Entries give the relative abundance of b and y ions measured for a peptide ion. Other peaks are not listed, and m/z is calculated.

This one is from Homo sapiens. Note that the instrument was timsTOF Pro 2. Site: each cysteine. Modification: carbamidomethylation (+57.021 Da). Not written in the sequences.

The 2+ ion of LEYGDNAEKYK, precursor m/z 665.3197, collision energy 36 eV
1087.505  1000 y9
924.442  350 y8
867.421  783 y7
567.314  833 y4
438.271  500 y3
243.134  750 b2

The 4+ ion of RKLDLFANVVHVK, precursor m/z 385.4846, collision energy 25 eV
844.504  766 b7
695.420  344 y6
571.322  1000 y10^2
513.314  859 b4
482.309  859 y4
479.777  922 b8^2
387.237  1000 b6^2
383.240  406 y3

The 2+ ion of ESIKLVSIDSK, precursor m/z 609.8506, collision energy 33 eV
1002.619  318 y9
985.556  561 b9
889.535  333 y8
761.440  364 y7
670.413  470 b6
648.356  1000 y6
571.345  606 b5
549.288  576 y5
462.256  151 y4
458.261  333 b4
349.172  864 y3